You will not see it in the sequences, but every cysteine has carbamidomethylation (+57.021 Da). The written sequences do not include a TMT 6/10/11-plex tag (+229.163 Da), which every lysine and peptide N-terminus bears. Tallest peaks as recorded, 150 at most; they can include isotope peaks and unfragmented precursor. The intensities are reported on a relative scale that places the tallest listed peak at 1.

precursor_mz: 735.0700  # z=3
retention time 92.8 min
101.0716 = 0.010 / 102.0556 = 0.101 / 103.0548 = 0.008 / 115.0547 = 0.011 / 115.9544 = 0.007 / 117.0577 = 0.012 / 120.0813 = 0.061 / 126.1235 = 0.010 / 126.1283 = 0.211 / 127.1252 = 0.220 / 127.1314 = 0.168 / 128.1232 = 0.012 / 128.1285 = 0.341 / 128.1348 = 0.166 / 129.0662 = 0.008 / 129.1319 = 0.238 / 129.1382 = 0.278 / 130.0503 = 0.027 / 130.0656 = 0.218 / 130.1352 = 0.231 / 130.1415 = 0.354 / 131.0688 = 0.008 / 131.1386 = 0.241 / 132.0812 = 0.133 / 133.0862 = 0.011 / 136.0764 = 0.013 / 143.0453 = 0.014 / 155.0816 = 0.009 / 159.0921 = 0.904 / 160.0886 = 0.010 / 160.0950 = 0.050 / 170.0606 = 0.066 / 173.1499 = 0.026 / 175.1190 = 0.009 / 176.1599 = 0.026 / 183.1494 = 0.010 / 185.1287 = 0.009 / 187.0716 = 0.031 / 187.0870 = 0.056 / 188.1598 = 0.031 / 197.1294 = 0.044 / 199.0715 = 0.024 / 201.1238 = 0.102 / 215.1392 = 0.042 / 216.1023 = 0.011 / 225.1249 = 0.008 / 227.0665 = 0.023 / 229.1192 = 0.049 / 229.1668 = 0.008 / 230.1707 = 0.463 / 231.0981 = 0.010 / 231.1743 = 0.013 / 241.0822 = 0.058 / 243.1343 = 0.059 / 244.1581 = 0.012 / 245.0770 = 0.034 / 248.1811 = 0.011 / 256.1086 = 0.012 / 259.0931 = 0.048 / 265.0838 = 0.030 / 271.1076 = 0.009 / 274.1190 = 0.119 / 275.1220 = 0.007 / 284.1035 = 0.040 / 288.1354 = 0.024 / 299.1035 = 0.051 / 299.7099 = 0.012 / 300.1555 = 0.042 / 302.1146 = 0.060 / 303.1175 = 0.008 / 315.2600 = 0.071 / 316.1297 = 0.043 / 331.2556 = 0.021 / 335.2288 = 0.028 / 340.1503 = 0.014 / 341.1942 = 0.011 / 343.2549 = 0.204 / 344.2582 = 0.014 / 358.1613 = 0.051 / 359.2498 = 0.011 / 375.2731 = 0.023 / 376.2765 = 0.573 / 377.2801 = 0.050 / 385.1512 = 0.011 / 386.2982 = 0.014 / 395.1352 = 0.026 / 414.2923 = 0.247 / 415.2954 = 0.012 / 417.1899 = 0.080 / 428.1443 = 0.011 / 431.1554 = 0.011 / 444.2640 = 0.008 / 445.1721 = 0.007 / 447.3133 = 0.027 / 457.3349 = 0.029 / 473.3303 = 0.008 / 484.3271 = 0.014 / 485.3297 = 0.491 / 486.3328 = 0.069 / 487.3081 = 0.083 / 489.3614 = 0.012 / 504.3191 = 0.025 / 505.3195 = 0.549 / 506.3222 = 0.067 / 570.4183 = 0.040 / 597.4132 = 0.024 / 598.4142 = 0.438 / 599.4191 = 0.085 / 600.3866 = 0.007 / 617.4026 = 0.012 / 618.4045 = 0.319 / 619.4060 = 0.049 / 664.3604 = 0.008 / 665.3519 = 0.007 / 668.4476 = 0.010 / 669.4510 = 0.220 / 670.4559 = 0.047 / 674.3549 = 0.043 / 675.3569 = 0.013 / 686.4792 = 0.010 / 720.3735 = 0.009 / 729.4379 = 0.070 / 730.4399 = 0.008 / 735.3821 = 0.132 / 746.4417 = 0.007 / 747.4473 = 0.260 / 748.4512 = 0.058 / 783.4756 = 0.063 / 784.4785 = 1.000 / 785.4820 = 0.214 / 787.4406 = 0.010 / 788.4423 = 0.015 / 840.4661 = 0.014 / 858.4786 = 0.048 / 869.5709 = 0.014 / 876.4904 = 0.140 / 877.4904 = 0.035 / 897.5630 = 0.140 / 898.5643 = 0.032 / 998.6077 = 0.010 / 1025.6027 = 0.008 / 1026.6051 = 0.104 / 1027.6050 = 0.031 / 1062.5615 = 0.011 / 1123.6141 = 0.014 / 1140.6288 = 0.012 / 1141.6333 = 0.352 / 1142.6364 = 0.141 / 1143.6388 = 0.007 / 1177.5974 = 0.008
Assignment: LAALADLEDWEELEK (prob. 0.99)
Modified residues: only the fixed ones
Elemental formula: C94[13C]8H161N19[15N]2O32
Theoretical neutral mass: 2202.1826 Da
Mass error: +2.5 ppm
Explained intensity: 87%
Bond coverage: 14 of 14
Organism: Mus musculus
Measured neutral mass: 2202.188 Da
Order taken from the database: none
Interpreted peaks:
* 102.0556 = imm(E)
* 126.1235 = reporter
* 126.1283 = reporter
* 127.1252 = reporter
* 127.1314 = reporter
* 128.1232 = reporter
* 128.1285 = reporter
* 128.1348 = reporter
* 129.1319 = reporter
* 129.1382 = reporter
* 130.1352 = reporter
* 130.1415 = reporter
* 131.1386 = reporter
* 159.0921 = imm(W)
* 160.0950 = imm(W) iso1
* 185.1287 = AL internal
* 187.0716 = AD internal
* 201.1238 = DL-CO internal
* 215.1392 = LE-CO internal
* 225.1249 = LE-H2O internal
* 227.0665 = ED-H2O internal
* 229.1192 = DL internal
* 230.1707 = whole tag
* 231.0981 = EE-CO internal
* 231.1743 = whole tag iso1
* 241.0822 = EE-H2O internal
* 243.1343 = LE internal
* 244.1581 = y2-H2O 2+
* 245.0770 = ED internal
* 259.0931 = EE internal
* 274.1190 = DW-CO internal
* 275.1220 = DW-CO internal iso1
* 288.1354 = WE-CO internal
* 300.1555 = LAD internal
* 302.1146 = DW internal
* 303.1175 = DW internal iso1
* 315.2600 = a1
* 316.1297 = WE internal
* 340.1503 = DLE-H2O internal
* 343.2549 = b1
* 344.2582 = b1 iso1
* 358.1613 = DLE internal
* 359.2498 = y1-NH3
* 376.2765 = y1
* 377.2801 = y1 iso1
* 386.2982 = a2
* 414.2923 = b2
* 415.2954 = b2 iso1
* 431.1554 = EDW internal
* 445.1721 = WEE internal
* 457.3349 = a3
* 485.3297 = b3
* 486.3328 = b3 iso1
* 487.3081 = y2-H2O
* 505.3195 = y2
* 506.3222 = y2 iso1
* 570.4183 = a4
* 598.4142 = b4
* 599.4191 = b4 iso1
* 618.4045 = y3
* 619.4060 = y3 iso1
* 669.4510 = b5
* 670.4559 = b5 iso1
* 729.4379 = y4-H2O
* 730.4399 = y4-H2O iso1
* 747.4473 = y4
* 748.4512 = y4 iso1
* 784.4785 = b6
* 785.4820 = b6 iso1
* 858.4786 = y5-H2O
* 869.5709 = a7
* 876.4904 = y5
* 877.4904 = y5 iso1
* 897.5630 = b7
* 898.5643 = b7 iso1
* 998.6077 = a8
* 1026.6051 = b8
* 1027.6050 = b8 iso1
* 1062.5615 = y6
* 1123.6141 = b9-H2O
* 1141.6333 = b9
* 1142.6364 = b9 iso1
* 1143.6388 = b9 iso2
* 1177.5974 = y7

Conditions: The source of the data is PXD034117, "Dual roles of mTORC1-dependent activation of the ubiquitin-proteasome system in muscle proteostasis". Origin (species): Mus musculus. Experimental condition: material: skeletal muscle. Protein cleavage by trypsin. Acquisition was done on Q Exactive HF.